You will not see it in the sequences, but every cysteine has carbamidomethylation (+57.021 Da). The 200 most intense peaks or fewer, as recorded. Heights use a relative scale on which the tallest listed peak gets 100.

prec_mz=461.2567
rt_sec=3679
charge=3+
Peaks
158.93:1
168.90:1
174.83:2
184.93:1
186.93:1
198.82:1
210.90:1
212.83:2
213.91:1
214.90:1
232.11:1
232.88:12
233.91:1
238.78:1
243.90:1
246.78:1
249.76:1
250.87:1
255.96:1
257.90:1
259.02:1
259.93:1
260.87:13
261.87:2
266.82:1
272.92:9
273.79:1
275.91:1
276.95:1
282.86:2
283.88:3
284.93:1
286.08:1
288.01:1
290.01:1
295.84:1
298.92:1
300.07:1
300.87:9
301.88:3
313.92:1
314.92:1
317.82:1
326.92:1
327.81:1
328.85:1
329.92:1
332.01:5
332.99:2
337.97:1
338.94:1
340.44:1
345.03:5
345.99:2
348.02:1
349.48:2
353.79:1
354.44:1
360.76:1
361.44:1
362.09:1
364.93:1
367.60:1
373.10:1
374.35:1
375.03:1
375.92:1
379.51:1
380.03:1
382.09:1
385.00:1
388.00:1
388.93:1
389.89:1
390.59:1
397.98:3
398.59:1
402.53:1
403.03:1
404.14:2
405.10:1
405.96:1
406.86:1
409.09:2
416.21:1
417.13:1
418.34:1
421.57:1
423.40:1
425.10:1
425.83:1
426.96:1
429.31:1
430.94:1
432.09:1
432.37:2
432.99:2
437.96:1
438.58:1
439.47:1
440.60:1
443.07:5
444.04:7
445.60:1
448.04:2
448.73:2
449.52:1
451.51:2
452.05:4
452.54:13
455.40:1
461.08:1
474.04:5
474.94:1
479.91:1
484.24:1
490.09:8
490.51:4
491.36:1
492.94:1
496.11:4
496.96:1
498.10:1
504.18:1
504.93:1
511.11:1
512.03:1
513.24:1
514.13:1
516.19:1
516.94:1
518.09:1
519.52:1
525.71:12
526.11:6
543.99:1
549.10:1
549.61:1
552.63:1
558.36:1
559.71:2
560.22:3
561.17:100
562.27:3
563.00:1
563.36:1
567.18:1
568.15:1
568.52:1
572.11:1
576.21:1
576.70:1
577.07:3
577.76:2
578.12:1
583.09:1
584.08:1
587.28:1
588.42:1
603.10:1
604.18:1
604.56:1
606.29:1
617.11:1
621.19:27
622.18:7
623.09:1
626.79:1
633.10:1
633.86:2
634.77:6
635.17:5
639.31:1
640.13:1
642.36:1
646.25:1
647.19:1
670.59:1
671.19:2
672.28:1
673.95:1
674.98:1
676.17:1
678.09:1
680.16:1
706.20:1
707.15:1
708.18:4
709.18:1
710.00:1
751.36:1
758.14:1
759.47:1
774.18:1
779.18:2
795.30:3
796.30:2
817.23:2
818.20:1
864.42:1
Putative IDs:
* LFAAALPHLDASR (99%)
Modified residues: none
Molecular formula: C63H100N18O17
Calculated monoisotopic mass: 1380.7514 Da
Measured neutral mass: 1380.748 Da
Order not shown by the fragments: P7-L9, D10-S12
What each peak is: 561.17 y5 or y11++; 260.87 b2; 525.71 y10++ or b10++; 232.88 a2; 490.09 y9++; 634.77 y12++; 474.04 b5; 332.01 b3; 397.98 y7++; 795.30 y7; 174.83 y1; 448.04 y4; 796.30 y7 isotope; 474.94 b5 isotope

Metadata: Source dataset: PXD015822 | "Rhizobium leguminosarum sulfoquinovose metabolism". The sample derives from Rhizobium cf. leguminosarum. Experimental condition: material: whole cell lysate; treatment: sulfoquinovose. Digestion was done with trypsin. Recorded with CID fragmentation (instrument: LTQ Orbitrap Elite). Expect fragment mass errors of up to 0.5 m/z.